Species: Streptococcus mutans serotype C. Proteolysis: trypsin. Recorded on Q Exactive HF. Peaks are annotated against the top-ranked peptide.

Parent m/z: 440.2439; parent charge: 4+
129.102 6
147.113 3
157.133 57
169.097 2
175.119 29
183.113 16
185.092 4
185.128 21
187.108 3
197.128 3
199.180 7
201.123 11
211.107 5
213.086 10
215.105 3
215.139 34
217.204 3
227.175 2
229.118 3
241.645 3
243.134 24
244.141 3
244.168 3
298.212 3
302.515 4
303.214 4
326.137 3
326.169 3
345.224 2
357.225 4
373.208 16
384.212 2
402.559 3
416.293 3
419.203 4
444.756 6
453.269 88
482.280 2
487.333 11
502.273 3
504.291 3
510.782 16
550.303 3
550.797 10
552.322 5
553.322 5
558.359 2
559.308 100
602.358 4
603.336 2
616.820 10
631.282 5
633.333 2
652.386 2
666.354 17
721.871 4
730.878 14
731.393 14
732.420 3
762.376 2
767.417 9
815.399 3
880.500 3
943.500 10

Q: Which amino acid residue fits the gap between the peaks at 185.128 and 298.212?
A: The match is leucine or isoleucine (L/I): gap 113.084, residue mass 113.084.

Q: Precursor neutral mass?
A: From (m/z − 1.00728) × 4 we get 1756.946 Da.

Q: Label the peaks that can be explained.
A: y1 (175.12) | y2 (303.21) | y3 (416.29) | y4 (487.33) | y4 2+ (244.17) | y5 (602.36) | y7 2+ (453.27) | y7 3+ (302.52) | y8 2+ (510.78) | y9 2+ (559.31) | y9 3+ (373.21) | y10 2+ (616.82) | y11 2+ (666.35) | y12 2+ (730.88) | b2 (185.13) | b3 (298.21) | y7-NH3 2+ (444.76) | y8-NH3 2+ (502.27) | y9-H2O 2+ (550.30) | y9-NH3 2+ (550.80) | y12-H2O 2+ (721.87) | a2 (157.13) | int DP-CO (185.09) | int LL-CO (199.18) | int EV-CO (201.12) | int EV-H2O (211.11) | int DP (213.09) | int LE-CO (215.14) | int LL (227.18) | int EV (229.12) | int LE (243.13) | int DFR (419.20) | int PDFRD (631.28)

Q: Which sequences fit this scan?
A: ALLEVDPDFRDALKR
How sure: almost certain, 99%
Competing matches: nothing close

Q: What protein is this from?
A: Small ribosomal subunit protein uS9 (rpsI, Q8DW97), residues 86 to 100.

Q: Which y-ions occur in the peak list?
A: y1, y2, y3, y4, y5, y7, y8, y9, y10, y11 and y12.